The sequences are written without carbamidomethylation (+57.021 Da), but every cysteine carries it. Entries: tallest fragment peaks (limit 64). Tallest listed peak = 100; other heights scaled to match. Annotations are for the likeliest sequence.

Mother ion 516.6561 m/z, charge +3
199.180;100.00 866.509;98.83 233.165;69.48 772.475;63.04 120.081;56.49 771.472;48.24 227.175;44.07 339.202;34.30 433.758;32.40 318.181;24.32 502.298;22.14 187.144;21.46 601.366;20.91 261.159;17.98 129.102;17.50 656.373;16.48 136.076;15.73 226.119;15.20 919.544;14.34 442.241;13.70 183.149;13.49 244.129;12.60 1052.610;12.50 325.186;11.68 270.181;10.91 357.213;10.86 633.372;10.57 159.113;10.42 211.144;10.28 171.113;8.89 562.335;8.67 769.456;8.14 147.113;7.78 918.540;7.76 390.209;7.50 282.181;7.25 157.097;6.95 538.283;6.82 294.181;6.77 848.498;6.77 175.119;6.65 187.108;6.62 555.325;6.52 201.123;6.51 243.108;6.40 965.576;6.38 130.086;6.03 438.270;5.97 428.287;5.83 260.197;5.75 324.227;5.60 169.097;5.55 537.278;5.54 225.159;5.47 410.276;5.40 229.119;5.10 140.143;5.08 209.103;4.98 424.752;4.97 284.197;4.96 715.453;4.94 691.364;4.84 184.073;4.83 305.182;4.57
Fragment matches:
* 147.113 = y1
* 305.182 = y3
* 442.241 = y4
* 555.325 = y5
* 656.373 = y6
* 769.456 = y7
* 866.509 = y8
* 433.758 = y8 2+
* 965.576 = y9
* 1052.610 = y10
* 227.175 = b2
* 129.102 = y1-H2O
* 130.086 = y1-NH3
* 848.498 = y8-H2O
* 424.752 = y8-H2O 2+
* 199.180 = a2
* 226.119 = internal GVS-H2O
* 244.129 = internal GVS
* 270.181 = internal LGV
* 284.197 = internal ILG
* 357.213 = internal LGVS
* 562.335 = internal PLTLH
* 633.372 = internal PLTLHA
Proposed peptide: IILGVSVPLTLHASK
How sure: 99%
Molecular formula: C72H126N18O19; Precursor mass error: +1.2 ppm; Intensity explained: 43%; Backbone bonds with an ion: 10 of 14; Source protein: Vigilin (A0A0F7SKU2); Residues: 1025-1039; Precursor neutral mass: 1546.946 Da; Order not shown by the fragments: L3-V5, A13-S14
Probably co-isolated: LFGLVGNALK, charge 2, m/z 516.32; its peaks: y2 260.197, b2 261.159, b3 318.181, y5 502.298, y6 601.366, y8 771.472, y9 918.540

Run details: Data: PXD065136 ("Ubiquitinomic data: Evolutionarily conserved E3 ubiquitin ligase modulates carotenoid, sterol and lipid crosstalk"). The sample was taken from Phaffia rhodozyma. Sample details: strain: CBS 6938; material: cells; time: 12 h culture; extract: K-ε-GG ubiquitin remnant peptide enrichment. Digestion protease: trypsin. Instrument: Q Exactive HF-X, HCD.